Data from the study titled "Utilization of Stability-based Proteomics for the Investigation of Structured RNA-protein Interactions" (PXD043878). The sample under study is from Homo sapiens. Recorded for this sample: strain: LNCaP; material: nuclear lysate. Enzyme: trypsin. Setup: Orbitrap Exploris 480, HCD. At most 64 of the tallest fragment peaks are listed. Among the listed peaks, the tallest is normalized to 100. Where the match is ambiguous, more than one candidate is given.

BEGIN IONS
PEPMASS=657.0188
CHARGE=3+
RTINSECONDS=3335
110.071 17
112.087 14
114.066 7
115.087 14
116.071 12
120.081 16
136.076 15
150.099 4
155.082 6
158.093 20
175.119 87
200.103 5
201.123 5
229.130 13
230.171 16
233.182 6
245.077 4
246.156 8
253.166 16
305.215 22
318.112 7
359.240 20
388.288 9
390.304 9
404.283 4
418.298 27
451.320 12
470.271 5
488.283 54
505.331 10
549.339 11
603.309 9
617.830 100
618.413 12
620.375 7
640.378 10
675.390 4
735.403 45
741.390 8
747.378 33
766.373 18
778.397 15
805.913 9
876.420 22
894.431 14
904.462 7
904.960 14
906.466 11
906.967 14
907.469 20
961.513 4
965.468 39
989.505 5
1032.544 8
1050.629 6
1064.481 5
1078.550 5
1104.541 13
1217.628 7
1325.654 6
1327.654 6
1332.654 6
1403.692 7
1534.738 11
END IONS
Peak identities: 175.119 = y1, 246.156 = y2, 359.240 = y3, 488.283 = y4, 603.309 = y5, 766.373 = y6, 894.431 = y7, 965.468 = y8, 617.830 = y10(2+), 418.298 = b1, 549.339 = b2, 620.375 = b3, 735.403 = b4, 741.390 = b10(2+), 805.913 = b11(2+), 158.093 = y1-17, 229.130 = y2-17, 470.271 = y4-18, 876.420 = y7-18, 1104.541 = y9-17, 1217.628 = y10-17, 1332.654 = y11-17, 1403.692 = y12-17, 1534.738 = y13-17, 390.304 = a1, 200.103 = int(AQ), 245.077 = int(DE), 318.112 = int(MAD), 112.087 = Imm-R-17, 136.076 = Imm-Y, 305.215 = whole tag
Interpretation: (+304.21)-IMADIRAQYDELAR (secure)
Modified residues: a TMTpro tag on the N-terminus
Elemental formula: C79[13C]7H142N22[15N]2O26S
Precursor error: -3.9 ppm
Backbone bonds with an ion: 12 of 13
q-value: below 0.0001
Taxon: Homo sapiens
Precursor neutral mass: 1968.035 Da
Residues the ladder does not order: I5-R6